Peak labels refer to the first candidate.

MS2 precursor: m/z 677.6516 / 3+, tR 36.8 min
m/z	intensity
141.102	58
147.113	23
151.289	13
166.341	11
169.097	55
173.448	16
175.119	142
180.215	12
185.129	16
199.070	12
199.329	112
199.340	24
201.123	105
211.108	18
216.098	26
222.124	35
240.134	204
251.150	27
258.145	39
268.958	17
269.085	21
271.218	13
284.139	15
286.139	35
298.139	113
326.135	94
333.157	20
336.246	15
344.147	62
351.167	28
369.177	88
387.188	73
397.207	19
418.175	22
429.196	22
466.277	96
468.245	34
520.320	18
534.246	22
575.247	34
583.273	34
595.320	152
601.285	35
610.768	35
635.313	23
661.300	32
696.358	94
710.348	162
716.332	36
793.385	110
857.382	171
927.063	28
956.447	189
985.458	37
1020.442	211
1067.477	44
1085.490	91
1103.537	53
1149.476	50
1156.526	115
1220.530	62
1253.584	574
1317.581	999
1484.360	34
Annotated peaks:
- int(PA-CO), 141.102
- int(PA), 169.097
- y1, 175.119
- b2-H2O, 240.134
- b2, 258.145
- int(PAE), 298.139
- int(EVD-H2O), 326.135
- int(EVD), 344.147
- b3-H2O, 369.177
- b3, 387.188
- b7-H2O^2, 397.207
- y6^2, 429.196
- y3, 466.277
- b4-H2O, 468.245
- y8^2, 575.247
- b5-H2O, 583.273
- y4, 595.320
- b5, 601.285
- y9^2, 610.768
- b11^2, 661.300
- b6-H2O, 696.358
- y5, 710.348
- y6-CH4SO, 793.385
- y6, 857.382
- y7-CH4SO, 956.447
- y7, 1020.442
- y8-CH4SO, 1085.490
- y8, 1149.476
- y9-CH4SO, 1156.526
- y9, 1220.530
- y10-CH4SO, 1253.584
- y10, 1317.581
Top hit: EKEVDIPAEYM(ox)DEYKR
Match confidence: high, 99%
Modified residues: oxidation on M11 | Intensity explained: 82% | Backbone bonds with an ion: 12 of 15 | Source protein: Elongation factor G (fusA, A0A0B7GUM4) | Precursor neutral mass: 2029.933 Da

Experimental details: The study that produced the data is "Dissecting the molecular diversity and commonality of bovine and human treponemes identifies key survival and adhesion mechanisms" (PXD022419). Recorded for this sample: organism: Treponema phagedenis; material: cell pellet. Protein digestion was performed with trypsin. The measurements were made on Q Exactive.